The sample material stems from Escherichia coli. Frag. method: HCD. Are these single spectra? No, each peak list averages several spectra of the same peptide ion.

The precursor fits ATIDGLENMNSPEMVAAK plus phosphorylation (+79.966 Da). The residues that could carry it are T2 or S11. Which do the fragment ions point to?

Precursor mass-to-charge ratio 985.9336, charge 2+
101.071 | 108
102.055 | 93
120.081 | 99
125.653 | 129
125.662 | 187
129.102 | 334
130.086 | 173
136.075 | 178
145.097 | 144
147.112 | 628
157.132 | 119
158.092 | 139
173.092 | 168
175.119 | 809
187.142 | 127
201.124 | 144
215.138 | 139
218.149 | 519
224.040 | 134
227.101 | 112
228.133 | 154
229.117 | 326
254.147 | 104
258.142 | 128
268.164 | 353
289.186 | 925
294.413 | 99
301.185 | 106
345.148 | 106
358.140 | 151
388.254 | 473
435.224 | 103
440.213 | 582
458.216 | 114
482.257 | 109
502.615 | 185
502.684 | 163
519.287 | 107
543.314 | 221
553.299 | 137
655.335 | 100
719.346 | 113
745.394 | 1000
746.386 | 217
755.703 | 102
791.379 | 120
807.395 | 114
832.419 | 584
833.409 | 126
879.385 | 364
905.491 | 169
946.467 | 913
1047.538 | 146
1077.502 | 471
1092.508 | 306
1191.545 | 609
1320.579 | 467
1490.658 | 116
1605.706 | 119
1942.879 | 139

The fragment evidence, y8 at 832.419, y9 at 946.467 and y11 at 1191.545, agrees with T2 but not with S11. T2 is the modified position, so the peptide reads AT(ph)IDGLENMNSPEMVAAK.

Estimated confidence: very strong, 99%
Peak identities:
mz,ion
745.394,y7
289.186,y3
946.467,y9
147.112,y1
1191.545,y11
832.419,y8
440.213,b5-H3PO4
218.149,y2
388.254,y4
1077.502,y10
1320.579,y12
268.164,b3-H3PO4
129.102,y1-H2O
229.117,int. ID
746.386,y7 iso1
130.086,y1-NH3
358.140,int. PEM
201.124,y2-NH3
553.299,b6-H3PO4
833.409,y8 iso1
1605.706,y15
227.101,int. PE
102.055,E immonium